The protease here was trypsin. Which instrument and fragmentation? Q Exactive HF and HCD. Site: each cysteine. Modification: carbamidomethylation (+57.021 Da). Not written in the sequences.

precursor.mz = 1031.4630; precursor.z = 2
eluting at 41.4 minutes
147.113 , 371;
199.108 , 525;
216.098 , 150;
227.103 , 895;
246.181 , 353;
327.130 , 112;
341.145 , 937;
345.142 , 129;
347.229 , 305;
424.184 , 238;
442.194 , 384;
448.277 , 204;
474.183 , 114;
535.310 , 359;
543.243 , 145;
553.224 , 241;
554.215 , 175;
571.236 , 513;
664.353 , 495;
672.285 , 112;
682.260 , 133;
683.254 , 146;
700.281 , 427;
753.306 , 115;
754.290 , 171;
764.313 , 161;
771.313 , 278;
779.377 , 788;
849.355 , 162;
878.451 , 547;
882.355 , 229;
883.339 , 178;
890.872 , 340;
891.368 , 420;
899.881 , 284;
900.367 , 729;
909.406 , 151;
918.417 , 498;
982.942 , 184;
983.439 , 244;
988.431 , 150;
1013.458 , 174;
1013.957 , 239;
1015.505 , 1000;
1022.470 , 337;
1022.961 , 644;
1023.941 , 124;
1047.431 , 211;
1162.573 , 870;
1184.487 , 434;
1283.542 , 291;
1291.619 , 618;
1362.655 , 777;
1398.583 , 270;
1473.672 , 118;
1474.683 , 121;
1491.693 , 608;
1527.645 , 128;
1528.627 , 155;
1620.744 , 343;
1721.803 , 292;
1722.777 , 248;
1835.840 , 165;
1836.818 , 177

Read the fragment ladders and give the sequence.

The precursor at m/z 1031.4630, charge 2+, has a neutral mass of 2060.911 Da.

With water plus a proton (19.018) as the starting point, the y ladder from the C-terminus reads:
y1 147.113: +128.095 = K
y2 246.181: +99.068 = V
y3 347.229: +101.048 = T
y4 448.277: +101.048 = T
y5 535.310: +87.033 = S
y6 664.353: +129.043 = E
y7 779.377: +115.024 = D
y8 878.451: +99.074 = V
y9 1015.505: +137.054 = H
y10 1162.573: +147.068 = F
y11 1291.619: +129.046 = E
y12 1362.655: +71.036 = A
y13 1491.693: +129.038 = E
y14 1620.744: +129.051 = E
y15 1721.803: +101.059 = T
y16 1835.840: +114.037 = N
From the final y ion to the full peptide (MH+): 226.08 = a gap (could be E + P, in either order)

b ladder, read from the N-terminal end, beginning with a proton (1.007):
b2 227.103: +226.096 = a gap (could be E + P, in either order)
b3 341.145: +114.042 = N
b4 442.194: +101.049 = T
b5 571.236: +129.042 = E
b6 700.281: +129.045 = E
b7 771.313: +71.032 = A
b8 900.367: +129.054 = E
b9 1047.431: +147.064 = F
b10 1184.487: +137.056 = H
b11 1283.542: +99.055 = V
b12 1398.583: +115.041 = D

That gives [gap 226.096]NTEEAEFHVDESTTVK; these steps do not settle the rest.

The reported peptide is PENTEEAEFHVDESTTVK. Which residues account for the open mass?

226.096 Da is PE, whose residues add up to 226.095.
Peptide mass: 2060.917 Da (calculated).

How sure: 0.99
Ion assignments: 1015.505 (y9); 341.145 (b3); 227.103 (b2); 1162.573 (y10); 779.377 (y7); 1362.655 (y12); 900.367 (b8); 1022.961 (prec-NH3++); 1291.619 (y11); 1491.693 (y13); 878.451 (y8); 199.108 (a2); 571.236 (b5); 918.417 (y16++); 664.353 (y6); 1184.487 (b10); 700.281 (b6); 442.194 (b4); 147.113 (y1); 535.310 (y5); 246.181 (y2); 1620.744 (y14); 1022.470 (prec-H2O++); 347.229 (y3); 1721.803 (y15); 1283.542 (b11); 899.881 (b16-H2O++); 771.313 (b7); 1398.583 (b12); 983.439 (y17++ 13C); 553.224 (b5-H2O); 424.184 (b4-H2O); 882.355 (b8-H2O); 1047.431 (b9); 448.277 (y4); 982.942 (y17++); 883.339 (b8-NH3); 554.215 (b5-NH3); 754.290 (b7-NH3); 1835.840 (y16); 849.355 (b15-H2O++); 764.313 (b13++); 909.406 (y16-H2O++); 216.098 (int NT); 683.254 (b6-NH3); 543.243 (a5); 682.260 (b6-H2O); 345.142 (int ENT); 1474.683 (y13-NH3); 1473.672 (y13-H2O); 753.306 (b7-H2O); 474.183 (int ENTE); 327.130 (int ENT-H2O); 672.285 (a6)